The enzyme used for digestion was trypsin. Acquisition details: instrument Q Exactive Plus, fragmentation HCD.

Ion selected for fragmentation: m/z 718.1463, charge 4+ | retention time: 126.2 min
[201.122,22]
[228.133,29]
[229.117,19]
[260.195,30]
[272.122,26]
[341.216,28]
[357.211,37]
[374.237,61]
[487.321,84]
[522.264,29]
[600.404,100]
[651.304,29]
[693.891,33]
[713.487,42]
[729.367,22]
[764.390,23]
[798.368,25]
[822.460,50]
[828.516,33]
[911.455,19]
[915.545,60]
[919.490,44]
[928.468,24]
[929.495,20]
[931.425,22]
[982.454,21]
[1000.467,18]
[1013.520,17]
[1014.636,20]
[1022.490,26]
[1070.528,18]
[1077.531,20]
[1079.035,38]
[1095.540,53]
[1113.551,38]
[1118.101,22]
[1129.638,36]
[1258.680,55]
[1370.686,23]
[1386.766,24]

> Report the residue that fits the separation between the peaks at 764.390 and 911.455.
The interval measures 147.065 and matches phenylalanine (F), residue mass 147.068.

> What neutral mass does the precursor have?
The calculation (m/z − 1.00728) × 4 returns 2868.556 Da.

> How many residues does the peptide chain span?
It has 26 residues.

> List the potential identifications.
IDGVLHEFTTITGVKEDVSDILLNIK (high)

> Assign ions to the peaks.
a2 201.122; internal LN 228.133; b2 229.117; y2 260.195; internal DGV 272.122; internal LLN 341.216; y3-NH3 357.211; y3 374.237; y4 487.321; y5 600.404; y12²⁺ 693.891; y6 713.487; b7 764.390; y15²⁺ 822.460; y7 828.516; b8 911.455; y8 915.545; y25³⁺ 919.490; b17²⁺ 928.468; b20-NH3²⁺ 1070.528; b20²⁺ 1079.035; b10-H2O 1095.540; b10 1113.551; y20²⁺ 1118.101; y10 1129.638; y11 1258.680; y12 1386.766

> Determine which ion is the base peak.
The ion y5 gives the peak at m/z 600.404; it corresponds to the last 5 residues (LLNIK), charge 1+.

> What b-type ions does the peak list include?
b2, b7, b8, b10, b17 and b20.

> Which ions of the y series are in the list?
y2, y3, y4, y5, y6, y7, y8, y10, y11, y12, y15, y20 and y25.

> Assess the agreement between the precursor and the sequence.
Theoretical m/z 718.1444; mass error +2.7 ppm.